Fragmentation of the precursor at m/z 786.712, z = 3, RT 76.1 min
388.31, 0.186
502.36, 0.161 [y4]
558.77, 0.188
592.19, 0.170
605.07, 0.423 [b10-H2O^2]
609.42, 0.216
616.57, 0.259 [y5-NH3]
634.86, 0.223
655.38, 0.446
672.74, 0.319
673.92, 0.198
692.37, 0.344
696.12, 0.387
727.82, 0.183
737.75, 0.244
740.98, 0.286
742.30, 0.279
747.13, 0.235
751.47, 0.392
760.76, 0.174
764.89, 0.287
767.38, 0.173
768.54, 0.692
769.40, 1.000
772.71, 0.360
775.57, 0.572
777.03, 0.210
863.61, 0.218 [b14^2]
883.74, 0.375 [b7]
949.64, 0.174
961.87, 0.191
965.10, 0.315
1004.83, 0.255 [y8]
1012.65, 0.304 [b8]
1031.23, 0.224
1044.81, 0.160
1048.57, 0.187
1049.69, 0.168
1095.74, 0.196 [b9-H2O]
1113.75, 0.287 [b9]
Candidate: SDLEM[Oxidation]QYETLQEELMALK[Carbamyl]K
Confidence: very low
Measured neutral mass: 2357.114 Da

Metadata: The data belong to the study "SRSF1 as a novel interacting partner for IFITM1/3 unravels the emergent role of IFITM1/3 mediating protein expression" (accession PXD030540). The biological source of the sample is Homo sapiens. The study looks for protein interaction partners of IFITM1 in SiHa cervical cancer cells, to explain how IFITM1/3 support interferon gamma induced synthesis of proteins such as HLA-B. SBP-tagged IFITM1 or empty SBP vector was expressed in SILAC light or heavy labelled cells, and streptavidin pull-downs at 24 h and 48 h after transfection were mixed and analysed by LC-MS/MS. Sample details: strain: SiHa; material: cell lysate streptavidin pull-down eluate; time: 48 h after transfection; extract: streptavidin affinity purification; silac mix: SBP-IFITM1 pull-down vs SBP-empty vector pull-down. Protease for the digest: trypsin. MS instrument: LTQ Orbitrap Elite | fragmentation: CID. Low-resolution MS/MS; allow 0.5 m/z on fragment masses.